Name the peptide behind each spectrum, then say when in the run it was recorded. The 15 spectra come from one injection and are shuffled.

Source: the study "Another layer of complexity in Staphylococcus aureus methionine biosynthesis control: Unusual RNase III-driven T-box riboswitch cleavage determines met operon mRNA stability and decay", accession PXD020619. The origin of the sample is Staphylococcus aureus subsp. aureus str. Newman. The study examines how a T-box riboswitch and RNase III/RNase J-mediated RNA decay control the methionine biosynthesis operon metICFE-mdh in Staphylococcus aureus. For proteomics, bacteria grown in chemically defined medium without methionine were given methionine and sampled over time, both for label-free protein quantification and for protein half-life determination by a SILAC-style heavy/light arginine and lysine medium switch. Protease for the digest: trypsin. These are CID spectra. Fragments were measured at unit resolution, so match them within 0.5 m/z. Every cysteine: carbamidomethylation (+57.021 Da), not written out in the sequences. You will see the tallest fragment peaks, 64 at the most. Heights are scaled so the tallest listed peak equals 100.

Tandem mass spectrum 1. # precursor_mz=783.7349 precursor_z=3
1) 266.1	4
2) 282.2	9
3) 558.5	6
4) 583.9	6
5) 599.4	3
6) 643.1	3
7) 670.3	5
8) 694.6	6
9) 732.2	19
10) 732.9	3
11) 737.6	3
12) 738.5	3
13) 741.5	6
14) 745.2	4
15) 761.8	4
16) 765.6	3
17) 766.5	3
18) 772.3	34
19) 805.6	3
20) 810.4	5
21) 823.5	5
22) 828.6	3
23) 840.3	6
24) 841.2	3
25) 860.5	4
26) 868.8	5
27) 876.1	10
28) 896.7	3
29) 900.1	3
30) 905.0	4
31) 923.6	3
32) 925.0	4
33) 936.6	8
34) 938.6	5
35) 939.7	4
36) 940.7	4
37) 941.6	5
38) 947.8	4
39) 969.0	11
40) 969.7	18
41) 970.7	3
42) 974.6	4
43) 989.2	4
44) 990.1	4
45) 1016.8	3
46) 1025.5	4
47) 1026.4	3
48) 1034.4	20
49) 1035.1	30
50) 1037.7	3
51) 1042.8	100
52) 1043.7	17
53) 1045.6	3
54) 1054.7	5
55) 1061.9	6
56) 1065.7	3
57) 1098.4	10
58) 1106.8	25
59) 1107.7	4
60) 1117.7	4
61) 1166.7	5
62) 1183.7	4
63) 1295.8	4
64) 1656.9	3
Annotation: 1042.8 is y18++, 1106.8 is y19++, 1034.4 is y18-NH3++ or b18++, 732.2 is y19-H2O+++, 969.0 is y17++, 876.1 is y15++, 282.2 is y2, 936.6 is y7, 558.5 is y4, 694.6 is y5, 741.5 is b7, 941.6 is b9, 670.3 is b6, 823.5 is y6, 1166.7 is y9, 810.4 is b8-H2O, 1054.7 is b10, 266.1 is b2, 940.7 is y16++, 1183.7 is b11, 1295.8 is y10, 761.8 is y12++, 1065.7 is y8, 896.7 is b16++, 923.6 is b9-H2O, 599.4 is b5, 643.1 is b12++
Interpretation: HQFGEAASLLETEIEK(+8)FEPR(+10) - 0.99
RT (min): 137.6

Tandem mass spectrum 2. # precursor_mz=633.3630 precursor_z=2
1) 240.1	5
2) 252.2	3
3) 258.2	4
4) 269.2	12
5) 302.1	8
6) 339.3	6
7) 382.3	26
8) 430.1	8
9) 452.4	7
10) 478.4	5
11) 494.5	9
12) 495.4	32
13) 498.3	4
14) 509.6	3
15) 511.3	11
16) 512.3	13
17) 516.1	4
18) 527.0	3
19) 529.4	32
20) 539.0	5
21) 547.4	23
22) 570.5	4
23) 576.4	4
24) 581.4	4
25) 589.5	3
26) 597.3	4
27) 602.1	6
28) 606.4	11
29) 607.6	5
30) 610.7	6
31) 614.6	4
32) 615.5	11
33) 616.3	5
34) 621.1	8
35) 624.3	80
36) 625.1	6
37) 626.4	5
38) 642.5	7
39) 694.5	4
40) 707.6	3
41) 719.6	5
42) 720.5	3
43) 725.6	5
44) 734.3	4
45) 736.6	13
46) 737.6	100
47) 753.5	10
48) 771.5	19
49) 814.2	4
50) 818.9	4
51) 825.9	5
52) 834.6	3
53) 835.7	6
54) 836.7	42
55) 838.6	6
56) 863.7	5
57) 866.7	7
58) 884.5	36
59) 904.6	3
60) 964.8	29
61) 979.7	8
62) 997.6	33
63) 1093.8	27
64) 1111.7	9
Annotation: 737.6 is y6, 836.7 is y7, 884.5 is b8, 997.6 is b9, 529.4 is b5, 495.4 is y4, 964.8 is y8, 1093.8 is y9, 382.3 is y3, 547.4 is y9++, 771.5 is b7, 512.3 is b5-NH3, 269.2 is y2, 606.4 is y5-H2O, 511.3 is b5-H2O, 753.5 is b7-H2O, 1111.7 is b10, 979.7 is b9-H2O, 302.1 is b3, 430.1 is b4, 642.5 is b6, 719.6 is y6-H2O, 478.4 is y4-NH3, 252.2 is y2-NH3
Interpretation: TAEQVLEILNK(+8) - 0.99
RT (min): 99.6

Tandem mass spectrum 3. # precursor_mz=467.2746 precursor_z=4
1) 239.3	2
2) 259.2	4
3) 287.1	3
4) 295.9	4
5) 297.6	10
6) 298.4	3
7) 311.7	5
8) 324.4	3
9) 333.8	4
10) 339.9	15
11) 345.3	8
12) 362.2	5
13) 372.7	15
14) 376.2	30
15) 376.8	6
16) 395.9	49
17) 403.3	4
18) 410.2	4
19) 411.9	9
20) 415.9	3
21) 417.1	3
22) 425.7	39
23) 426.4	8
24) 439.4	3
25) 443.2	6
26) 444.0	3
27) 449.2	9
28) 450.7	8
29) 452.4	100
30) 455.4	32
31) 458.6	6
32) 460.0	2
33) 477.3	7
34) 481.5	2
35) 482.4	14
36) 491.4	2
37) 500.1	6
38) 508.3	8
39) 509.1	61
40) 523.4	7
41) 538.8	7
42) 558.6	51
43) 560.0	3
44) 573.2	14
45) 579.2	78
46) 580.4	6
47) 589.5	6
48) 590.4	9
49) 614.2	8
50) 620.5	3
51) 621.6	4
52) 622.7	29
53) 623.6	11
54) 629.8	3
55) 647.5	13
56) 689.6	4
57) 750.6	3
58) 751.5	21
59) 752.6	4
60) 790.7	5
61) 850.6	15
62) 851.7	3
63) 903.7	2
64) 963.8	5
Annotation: 452.4 is b4 or y9++, 579.2 is y17+++, 509.1 is y10++, 558.6 is y11++, 395.9 is y8++, 425.7 is b8++, 376.2 is b7++, 622.7 is y12++ or b6, 751.5 is b7, 850.6 is b8, 372.7 is y11+++, 339.9 is y10+++, 482.4 is b9++, 590.4 is y6, 614.2 is y12-H2O++, 523.4 is b5, 477.3 is y5, 589.5 is b11++, 963.8 is b9, 689.6 is y7, 752.6 is b7 13C, 851.7 is b8 13C, 903.7 is y9
Interpretation: MGR(+10)PAVEVILTVLHAGGK(+8) - 0.99
RT (min): 117.7

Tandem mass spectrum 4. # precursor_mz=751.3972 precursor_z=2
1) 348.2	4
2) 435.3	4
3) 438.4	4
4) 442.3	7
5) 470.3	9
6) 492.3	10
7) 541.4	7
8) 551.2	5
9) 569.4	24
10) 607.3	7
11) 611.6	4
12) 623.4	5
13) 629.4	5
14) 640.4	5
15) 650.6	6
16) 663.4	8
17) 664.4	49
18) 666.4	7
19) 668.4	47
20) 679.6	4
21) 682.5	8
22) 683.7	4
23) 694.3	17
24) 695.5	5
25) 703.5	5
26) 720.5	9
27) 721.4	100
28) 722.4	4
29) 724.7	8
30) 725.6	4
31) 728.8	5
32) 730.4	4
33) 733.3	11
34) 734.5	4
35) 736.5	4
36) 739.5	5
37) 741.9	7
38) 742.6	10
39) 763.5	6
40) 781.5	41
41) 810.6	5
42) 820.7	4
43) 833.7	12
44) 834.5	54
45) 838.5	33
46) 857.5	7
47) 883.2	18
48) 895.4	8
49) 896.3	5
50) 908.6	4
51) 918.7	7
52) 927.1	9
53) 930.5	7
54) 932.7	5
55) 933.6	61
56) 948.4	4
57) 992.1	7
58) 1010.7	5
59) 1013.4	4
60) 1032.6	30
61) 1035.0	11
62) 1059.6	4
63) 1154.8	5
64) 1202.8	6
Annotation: 721.4 is y7, 933.6 is y9, 834.5 is y8, 664.4 is y6, 668.4 is b7, 781.5 is b8, 838.5 is b9, 1032.6 is y10, 569.4 is b6, 492.3 is y4, 742.6 is precursor-H2O++, 470.3 is b5, 895.4 is b10, 607.3 is y5, 666.4 is y13++, 541.4 is a6, 442.3 is a5, 763.5 is b8-H2O, 1202.8 is y12, 640.4 is a7, 1010.7 is b11, 810.6 is a9, 896.3 is b10 13C, 435.3 is y3, 348.2 is y2, 722.4 is y7 13C
Interpretation: GIEGLVVIGGDGSYR(+10) - 0.99
RT (min): 107.1

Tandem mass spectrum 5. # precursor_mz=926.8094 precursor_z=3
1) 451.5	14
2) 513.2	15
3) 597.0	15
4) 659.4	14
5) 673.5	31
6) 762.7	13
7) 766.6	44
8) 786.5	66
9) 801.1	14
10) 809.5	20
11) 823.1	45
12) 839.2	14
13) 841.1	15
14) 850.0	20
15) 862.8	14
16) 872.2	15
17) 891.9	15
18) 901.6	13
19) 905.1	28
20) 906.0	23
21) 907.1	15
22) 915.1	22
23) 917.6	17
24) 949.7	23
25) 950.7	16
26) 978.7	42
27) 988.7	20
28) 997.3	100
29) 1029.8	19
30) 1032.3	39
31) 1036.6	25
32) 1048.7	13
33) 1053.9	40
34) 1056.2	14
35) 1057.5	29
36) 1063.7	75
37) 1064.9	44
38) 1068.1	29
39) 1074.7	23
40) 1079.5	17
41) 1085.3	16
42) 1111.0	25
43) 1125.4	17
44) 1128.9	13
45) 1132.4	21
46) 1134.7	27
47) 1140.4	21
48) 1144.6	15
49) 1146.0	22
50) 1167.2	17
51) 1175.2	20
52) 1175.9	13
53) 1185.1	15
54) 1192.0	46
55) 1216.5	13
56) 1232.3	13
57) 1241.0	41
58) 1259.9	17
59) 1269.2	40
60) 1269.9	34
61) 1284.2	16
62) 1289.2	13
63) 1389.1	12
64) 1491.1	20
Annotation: 997.3 is b18++, 1063.7 is y9, 786.5 is y7, 823.1 is b15++, 766.6 is b14++, 1064.9 is y9 13C, 978.7 is b9, 1241.0 is b22++, 1053.9 is b19++, 1269.2 is b23++, 673.5 is y6, 1134.7 is y10, 1111.0 is b20++, 949.7 is y8, 1175.2 is b21++, 659.4 is b12++
Interpretation: TLIENAAK(+8)EPEIVDLANYINEMGGR(+10) - 0.99
RT (min): 138.8

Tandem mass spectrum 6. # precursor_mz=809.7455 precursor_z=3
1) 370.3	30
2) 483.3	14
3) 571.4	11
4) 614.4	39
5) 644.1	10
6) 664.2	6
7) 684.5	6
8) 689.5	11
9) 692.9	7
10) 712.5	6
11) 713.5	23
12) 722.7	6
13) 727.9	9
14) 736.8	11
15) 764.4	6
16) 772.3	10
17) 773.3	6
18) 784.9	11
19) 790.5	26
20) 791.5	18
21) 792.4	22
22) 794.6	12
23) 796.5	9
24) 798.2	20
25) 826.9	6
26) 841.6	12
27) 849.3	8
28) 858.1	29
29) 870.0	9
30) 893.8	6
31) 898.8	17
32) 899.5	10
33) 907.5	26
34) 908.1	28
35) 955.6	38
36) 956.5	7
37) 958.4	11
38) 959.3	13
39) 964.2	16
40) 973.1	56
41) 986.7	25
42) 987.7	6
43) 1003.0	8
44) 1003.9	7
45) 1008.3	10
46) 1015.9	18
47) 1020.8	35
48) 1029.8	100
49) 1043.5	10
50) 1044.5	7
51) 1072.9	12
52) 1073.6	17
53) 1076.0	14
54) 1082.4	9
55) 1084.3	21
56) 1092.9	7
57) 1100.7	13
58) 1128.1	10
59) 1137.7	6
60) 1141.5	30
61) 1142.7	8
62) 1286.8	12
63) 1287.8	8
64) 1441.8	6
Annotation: 1029.8 is b18++, 973.1 is b17++, 614.4 is y5, 955.6 is y8, 1020.8 is b18-H2O++, 370.3 is y3, 858.1 is b15++, 790.5 is b7, 907.5 is b16++, 986.7 is b9, 713.5 is y6, 964.2 is b17-H2O++, 483.3 is y4, 1100.7 is b11, 1286.8 is b12, 841.6 is y7, 1072.9 is b19++, 571.4 is y9++, 689.5 is b6, 736.8 is b13++, 1043.5 is b10 or y18++, 644.1 is b12++, 1128.1 is b20-H2O++, 870.0 is y15++, 727.9 is b13-H2O++, 1287.8 is b12 13C, 692.9 is y11++, 956.5 is y8 13C, 1441.8 is y12, 712.5 is y12-H2O++, 987.7 is b9 13C
Interpretation: HGFISFTPVGGWWNQVMLSQK(+8) - 0.99
RT (min): 137.4

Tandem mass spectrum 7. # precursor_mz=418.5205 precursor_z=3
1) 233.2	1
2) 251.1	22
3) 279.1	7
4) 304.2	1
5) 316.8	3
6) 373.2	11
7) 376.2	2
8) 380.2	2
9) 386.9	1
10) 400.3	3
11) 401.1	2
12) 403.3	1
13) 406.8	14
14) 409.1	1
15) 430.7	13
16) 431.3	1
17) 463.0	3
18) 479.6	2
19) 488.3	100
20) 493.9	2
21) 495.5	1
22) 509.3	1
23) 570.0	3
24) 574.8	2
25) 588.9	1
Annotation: 488.3 is y7++, 251.1 is a2, 430.7 is y6++, 373.2 is y5++, 279.1 is b2, 570.0 is y8++, 316.8 is y4++, 376.2 is b3-H2O, 380.2 is b6++
Interpretation: DYDDLHFYR(+10) - 0.99
RT (min): 83.3

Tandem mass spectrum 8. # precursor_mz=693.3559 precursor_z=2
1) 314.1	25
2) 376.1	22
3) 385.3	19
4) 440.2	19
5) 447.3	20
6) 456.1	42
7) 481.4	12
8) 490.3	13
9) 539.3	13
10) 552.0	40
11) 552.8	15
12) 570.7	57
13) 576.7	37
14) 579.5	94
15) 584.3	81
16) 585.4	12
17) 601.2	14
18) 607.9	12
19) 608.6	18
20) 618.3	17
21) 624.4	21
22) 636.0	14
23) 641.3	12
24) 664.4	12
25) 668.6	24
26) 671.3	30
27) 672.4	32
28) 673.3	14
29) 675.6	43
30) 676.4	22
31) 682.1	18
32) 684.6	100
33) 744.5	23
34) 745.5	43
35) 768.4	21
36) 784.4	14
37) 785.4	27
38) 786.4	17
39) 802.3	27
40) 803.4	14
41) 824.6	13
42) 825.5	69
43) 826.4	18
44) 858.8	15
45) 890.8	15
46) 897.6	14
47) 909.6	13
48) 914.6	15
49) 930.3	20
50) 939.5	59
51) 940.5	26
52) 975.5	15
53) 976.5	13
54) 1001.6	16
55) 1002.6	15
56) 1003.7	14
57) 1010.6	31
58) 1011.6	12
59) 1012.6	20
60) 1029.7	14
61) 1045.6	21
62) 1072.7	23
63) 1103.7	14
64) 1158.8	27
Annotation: 684.6 is precursor-H2O++, 579.5 is y11++, 584.3 is y5, 825.5 is y8, 939.5 is y9, 456.1 is y4, 1010.6 is y10, 671.3 is b7-H2O, 785.4 is b8-NH3, 802.3 is b8, 940.5 is y9 13C, 314.1 is y2, 1072.7 is b11, 376.1 is b3, 768.4 is y7, 930.3 is b9, 447.3 is b4, 385.3 is y3, 826.4 is y8 13C, 786.4 is b8-NH3 13C, 618.3 is b6, 1001.6 is b10, 803.4 is b8 13C, 601.2 is b6-NH3, 636.0 is y12++, 784.4 is b8-H2O, 1011.6 is y10 13C, 585.4 is y5 13C
Interpretation: DIFANGAIQAAER(+10) - 0.99
RT (min): 89.6

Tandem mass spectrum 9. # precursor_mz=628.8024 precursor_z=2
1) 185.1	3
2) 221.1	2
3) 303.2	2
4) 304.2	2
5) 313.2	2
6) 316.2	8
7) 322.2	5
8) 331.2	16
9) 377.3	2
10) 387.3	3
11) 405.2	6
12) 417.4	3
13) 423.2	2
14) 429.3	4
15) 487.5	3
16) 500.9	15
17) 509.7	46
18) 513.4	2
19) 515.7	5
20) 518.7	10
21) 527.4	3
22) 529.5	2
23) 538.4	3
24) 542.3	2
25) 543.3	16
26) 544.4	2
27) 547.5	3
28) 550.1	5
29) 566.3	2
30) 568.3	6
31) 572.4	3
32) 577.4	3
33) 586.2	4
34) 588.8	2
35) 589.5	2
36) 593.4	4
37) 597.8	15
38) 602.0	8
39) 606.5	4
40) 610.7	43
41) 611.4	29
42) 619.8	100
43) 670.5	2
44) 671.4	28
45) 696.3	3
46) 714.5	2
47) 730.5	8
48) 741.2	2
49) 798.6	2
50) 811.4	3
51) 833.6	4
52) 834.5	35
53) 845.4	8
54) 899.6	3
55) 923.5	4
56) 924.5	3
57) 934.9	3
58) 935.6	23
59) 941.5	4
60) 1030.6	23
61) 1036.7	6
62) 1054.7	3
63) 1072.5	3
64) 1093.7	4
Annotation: 619.8 is precursor-H2O++, 509.7 is y8-H2O++, 834.5 is y6, 671.4 is y5, 935.6 is y7, 543.3 is y4, 518.7 is y8++, 316.2 is y2, 405.2 is b4-H2O, 568.3 is b5-H2O, 1036.7 is y8, 322.2 is b3, 429.3 is y3, 586.2 is b5, 941.5 is b8, 1093.7 is y9, 923.5 is b8-H2O, 1072.5 is b9, 185.1 is y1, 811.4 is b7-NH3, 696.3 is b6-H2O, 714.5 is b6, 221.1 is b2, 304.2 is b3-H2O, 423.2 is b4, 544.4 is y4 13C
Interpretation: YGTTYQNIMR(+10) - 0.99
RT (min): 60.8

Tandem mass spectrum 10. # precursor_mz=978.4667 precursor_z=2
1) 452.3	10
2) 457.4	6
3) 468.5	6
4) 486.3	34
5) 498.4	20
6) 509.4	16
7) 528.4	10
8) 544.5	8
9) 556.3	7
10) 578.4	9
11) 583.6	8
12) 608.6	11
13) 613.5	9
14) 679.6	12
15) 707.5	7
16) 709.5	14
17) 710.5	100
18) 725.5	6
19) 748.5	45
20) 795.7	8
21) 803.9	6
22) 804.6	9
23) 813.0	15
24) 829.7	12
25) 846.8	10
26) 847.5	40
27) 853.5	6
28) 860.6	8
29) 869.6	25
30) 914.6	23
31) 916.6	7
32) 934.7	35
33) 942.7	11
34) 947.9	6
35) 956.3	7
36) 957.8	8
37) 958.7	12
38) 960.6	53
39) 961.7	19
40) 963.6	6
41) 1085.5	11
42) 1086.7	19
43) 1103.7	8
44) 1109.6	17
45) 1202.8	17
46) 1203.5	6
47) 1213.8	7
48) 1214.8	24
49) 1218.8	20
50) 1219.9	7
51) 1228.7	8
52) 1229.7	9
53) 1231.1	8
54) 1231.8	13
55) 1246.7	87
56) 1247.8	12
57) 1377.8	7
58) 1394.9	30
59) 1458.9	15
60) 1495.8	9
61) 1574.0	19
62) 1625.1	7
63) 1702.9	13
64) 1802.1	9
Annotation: 710.5 is y6, 1246.7 is b10, 748.5 is y12++, 847.5 is y7, 1394.9 is y11, 869.6 is y14++, 1214.8 is y10-NH3, 498.4 is y4, 1574.0 is b13, 1086.7 is y9-NH3, 1109.6 is b9, 813.0 is y13++, 1458.9 is b12, 1231.8 is y10, 1702.9 is b14, 1247.8 is b10 13C, 1229.7 is b10-NH3, 613.5 is y5, 1802.1 is b15, 1495.8 is y12, 860.6 is y14-H2O++, 1103.7 is y9, 1228.7 is b10-H2O, 544.5 is b5-H2O, 1377.8 is y11-NH3, 1625.1 is y13, 707.5 is b6-H2O, 1213.8 is y10-H2O, 853.5 is b7, 963.6 is b8-H2O, 725.5 is b6
Interpretation: AFIETYQQQHPDDEVK(+8) - 0.99
RT (min): 63.0

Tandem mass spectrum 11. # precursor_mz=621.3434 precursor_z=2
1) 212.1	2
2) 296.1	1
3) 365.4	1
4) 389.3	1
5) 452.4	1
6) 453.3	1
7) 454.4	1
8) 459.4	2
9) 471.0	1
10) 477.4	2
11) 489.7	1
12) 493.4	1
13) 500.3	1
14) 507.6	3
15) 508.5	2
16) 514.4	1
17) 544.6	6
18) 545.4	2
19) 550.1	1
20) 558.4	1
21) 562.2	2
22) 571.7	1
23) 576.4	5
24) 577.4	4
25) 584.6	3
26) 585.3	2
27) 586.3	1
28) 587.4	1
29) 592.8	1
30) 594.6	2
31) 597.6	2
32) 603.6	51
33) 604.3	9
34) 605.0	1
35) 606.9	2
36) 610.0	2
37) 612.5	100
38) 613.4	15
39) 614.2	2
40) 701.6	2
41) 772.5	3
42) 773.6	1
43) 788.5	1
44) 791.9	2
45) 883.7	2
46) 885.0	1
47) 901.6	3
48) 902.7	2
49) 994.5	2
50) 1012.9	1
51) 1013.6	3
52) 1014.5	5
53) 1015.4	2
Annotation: 612.5 is precursor-H2O++, 544.6 is b10++, 1014.5 is y9, 772.5 is y7, 1013.6 is b9-NH3, 1015.4 is y9 13C, 459.4 is y4-H2O, 477.4 is y4, 773.6 is y7 13C
Interpretation: QVIEASHK(+8)EGK(+8) - 0.99
RT (min): 15.7

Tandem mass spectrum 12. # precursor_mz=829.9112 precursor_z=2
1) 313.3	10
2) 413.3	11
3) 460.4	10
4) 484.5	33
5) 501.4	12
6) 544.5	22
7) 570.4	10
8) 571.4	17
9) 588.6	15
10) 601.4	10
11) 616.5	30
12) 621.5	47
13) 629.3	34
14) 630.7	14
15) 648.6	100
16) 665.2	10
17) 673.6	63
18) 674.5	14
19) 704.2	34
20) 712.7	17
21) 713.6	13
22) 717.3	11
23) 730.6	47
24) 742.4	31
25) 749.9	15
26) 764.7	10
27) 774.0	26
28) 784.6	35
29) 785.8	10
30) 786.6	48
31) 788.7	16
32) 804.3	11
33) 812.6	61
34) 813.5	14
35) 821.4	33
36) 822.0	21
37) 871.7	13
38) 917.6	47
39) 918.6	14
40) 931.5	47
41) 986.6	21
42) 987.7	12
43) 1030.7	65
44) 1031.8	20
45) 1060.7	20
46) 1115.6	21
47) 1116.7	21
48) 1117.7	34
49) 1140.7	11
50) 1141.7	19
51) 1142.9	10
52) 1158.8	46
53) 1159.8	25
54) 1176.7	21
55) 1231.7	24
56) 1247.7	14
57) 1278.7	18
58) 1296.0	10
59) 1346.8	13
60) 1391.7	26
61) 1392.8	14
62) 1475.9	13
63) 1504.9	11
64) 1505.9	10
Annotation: 648.6 is y10++, 1030.7 is y8, 673.6 is y5, 786.6 is y12++, 917.6 is y7, 1158.8 is y9, 629.3 is b5, 821.4 is precursor-H2O++, 742.4 is b6, 1391.7 is b11, 1159.8 is y9 13C, 544.5 is y4, 1115.6 is b9, 986.6 is b8, 1031.8 is y8 13C, 1141.7 is y9-NH3, 1278.7 is b10, 788.7 is y6, 674.5 is y5 13C, 1392.8 is b11 13C, 918.6 is y7 13C, 871.7 is b7, 987.7 is b8 13C, 501.4 is b4, 1504.9 is b12, 1140.7 is y9-H2O, 601.4 is a5, 1505.9 is b12 13C, 1142.9 is y9-NH3 13C
Interpretation: SFEHQIEDEYLLK(+8) - 0.99
RT (min): 90.9

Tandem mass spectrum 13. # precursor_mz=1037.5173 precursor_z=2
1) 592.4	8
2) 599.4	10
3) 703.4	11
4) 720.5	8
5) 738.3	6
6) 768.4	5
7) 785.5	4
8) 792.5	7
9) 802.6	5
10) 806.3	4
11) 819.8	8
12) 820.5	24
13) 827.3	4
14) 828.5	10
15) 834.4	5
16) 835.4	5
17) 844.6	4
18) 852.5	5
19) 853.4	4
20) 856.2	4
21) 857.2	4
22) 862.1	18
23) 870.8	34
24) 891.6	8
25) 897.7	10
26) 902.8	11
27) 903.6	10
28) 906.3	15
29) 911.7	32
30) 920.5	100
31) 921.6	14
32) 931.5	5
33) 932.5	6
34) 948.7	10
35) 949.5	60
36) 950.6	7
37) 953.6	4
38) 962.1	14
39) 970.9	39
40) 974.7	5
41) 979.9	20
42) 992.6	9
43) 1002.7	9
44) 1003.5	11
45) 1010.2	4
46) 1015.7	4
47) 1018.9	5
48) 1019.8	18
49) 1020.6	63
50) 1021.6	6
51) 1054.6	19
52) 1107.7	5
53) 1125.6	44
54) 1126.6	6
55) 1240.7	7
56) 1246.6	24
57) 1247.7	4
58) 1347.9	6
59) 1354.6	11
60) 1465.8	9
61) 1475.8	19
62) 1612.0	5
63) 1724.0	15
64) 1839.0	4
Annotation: 1020.6 is b9, 949.5 is b8, 1125.6 is y10, 970.9 is b17++, 870.8 is b15++, 1246.6 is b11, 1054.6 is y9, 1475.8 is b13, 1724.0 is y15, 703.4 is b6-NH3, 1354.6 is y12, 1003.5 is b9-NH3, 828.5 is y7, 599.4 is y5, 1465.8 is y13-NH3, 1002.7 is b9-H2O, 720.5 is b6, 592.4 is b5, 1240.7 is y11, 950.6 is b8 13C, 932.5 is b8-NH3, 1347.9 is b12, 1021.6 is b9 13C, 1126.6 is y10 13C, 834.4 is b7, 1107.7 is y10-H2O, 931.5 is b8-H2O, 1612.0 is b14, 1247.7 is b11 13C, 1839.0 is y16
Interpretation: K(+8)VDLQQNDAPETQK(+8)EVTD - 0.99
RT (min): 46.7

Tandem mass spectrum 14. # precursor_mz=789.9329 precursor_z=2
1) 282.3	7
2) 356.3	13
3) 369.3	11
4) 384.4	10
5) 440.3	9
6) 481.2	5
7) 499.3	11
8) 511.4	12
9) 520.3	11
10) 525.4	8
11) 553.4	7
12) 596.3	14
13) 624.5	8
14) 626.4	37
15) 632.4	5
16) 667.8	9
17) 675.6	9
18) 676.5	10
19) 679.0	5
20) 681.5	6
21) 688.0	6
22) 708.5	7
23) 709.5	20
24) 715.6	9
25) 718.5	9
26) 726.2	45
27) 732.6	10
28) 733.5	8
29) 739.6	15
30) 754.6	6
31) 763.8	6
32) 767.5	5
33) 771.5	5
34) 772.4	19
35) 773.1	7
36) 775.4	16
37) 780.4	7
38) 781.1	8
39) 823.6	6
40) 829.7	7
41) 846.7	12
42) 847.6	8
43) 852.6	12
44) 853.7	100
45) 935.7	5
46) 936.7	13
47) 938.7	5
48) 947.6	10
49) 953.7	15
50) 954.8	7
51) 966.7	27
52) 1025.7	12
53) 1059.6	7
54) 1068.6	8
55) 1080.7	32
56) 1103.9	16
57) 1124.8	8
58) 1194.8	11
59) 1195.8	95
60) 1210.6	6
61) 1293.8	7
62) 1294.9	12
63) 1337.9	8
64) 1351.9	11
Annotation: 853.7 is y8, 1195.8 is y11, 726.2 is y14++, 626.4 is y6, 1080.7 is y10, 966.7 is y9, 709.5 is b8-NH3, 739.6 is y7, 953.7 is b10, 596.3 is b7-NH3, 936.7 is b10-NH3, 356.3 is a5, 511.4 is y5, 1294.9 is y12, 369.3 is y3, 499.3 is b6, 1351.9 is y13, 676.5 is y13++, 384.4 is b5, 440.3 is y4, 1068.6 is b11, 781.1 is precursor-H2O++, 1293.8 is b14-H2O, 954.8 is b10 13C, 708.5 is b8-H2O, 823.6 is b9-NH3, 1210.6 is b13, 754.6 is y15++, 935.7 is b10-H2O, 481.2 is b6-H2O
Interpretation: AGVGVDNINIDAATLK(+8) - 0.99
RT (min): 94.0

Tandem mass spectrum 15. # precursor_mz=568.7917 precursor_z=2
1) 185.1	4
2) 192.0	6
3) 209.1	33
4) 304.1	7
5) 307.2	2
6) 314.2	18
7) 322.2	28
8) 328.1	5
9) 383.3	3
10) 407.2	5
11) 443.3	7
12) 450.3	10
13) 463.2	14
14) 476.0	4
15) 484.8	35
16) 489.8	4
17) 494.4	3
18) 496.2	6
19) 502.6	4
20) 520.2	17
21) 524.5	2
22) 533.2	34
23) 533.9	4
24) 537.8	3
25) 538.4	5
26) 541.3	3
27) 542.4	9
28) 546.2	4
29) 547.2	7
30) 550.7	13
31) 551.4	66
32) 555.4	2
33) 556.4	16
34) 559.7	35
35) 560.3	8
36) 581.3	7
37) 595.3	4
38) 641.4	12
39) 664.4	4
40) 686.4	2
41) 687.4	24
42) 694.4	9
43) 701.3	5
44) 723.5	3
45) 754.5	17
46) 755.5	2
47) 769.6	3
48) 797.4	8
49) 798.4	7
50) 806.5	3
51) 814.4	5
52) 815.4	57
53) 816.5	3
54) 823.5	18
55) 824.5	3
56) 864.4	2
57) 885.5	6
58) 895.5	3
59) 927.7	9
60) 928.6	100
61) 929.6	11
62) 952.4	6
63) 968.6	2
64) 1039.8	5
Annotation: 928.6 is y7, 815.4 is y6, 559.7 is precursor-H2O++, 533.2 is y8++, 209.1 is b2, 322.2 is b3, 687.4 is y5, 823.5 is b7, 314.2 is y2, 556.4 is y4, 929.6 is y7 13C, 450.3 is b4, 694.4 is b6, 797.4 is y6-H2O, 581.3 is b5, 443.3 is y3, 304.1 is b3-H2O, 952.4 is b8, 538.4 is y4-H2O, 185.1 is y1, 816.5 is y6 13C, 806.5 is b7-NH3, 824.5 is b7 13C
Interpretation: AHLQMLEER(+10) - 0.99
RT (min): 47.0